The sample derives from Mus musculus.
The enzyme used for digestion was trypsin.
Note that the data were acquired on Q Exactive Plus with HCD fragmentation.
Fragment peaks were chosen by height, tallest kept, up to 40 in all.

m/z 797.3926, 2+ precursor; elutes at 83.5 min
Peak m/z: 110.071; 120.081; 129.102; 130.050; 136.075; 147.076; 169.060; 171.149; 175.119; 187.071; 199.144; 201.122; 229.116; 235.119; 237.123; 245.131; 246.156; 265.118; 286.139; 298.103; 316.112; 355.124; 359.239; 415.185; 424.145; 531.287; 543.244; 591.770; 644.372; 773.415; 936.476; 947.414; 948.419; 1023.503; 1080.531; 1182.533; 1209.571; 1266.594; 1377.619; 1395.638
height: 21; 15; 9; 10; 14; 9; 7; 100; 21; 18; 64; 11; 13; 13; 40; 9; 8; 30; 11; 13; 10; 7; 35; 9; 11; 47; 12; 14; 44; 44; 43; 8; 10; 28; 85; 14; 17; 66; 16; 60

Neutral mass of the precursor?
It comes to 1592.771 Da, via (m/z − 1.00728) × 2.

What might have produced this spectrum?
VVEGEGSYELGDLAR
Confidence in the match: high, 99%

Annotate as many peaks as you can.
imm Y = 136.075; int EG-H2O = 169.060; a2 = 171.149; y1 = 175.119; int EG = 187.071; b2 = 199.144; int VE-CO = 201.122; int VE = 229.116; y2 = 246.156; int VEG = 286.139; int EGE-H2O = 298.103; int EGE = 316.112; y3 = 359.239; y5 = 531.287; y6 = 644.372; y7 = 773.415; y8 = 936.476; y9 = 1023.503; y10 = 1080.531; y11 = 1209.571; y12 = 1266.594; y13-H2O = 1377.619; y13 = 1395.638

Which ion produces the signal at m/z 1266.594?
Peak at m/z 1266.594, assigned y12: the last 12 residues (GEGSYELGDLAR), charge 1+.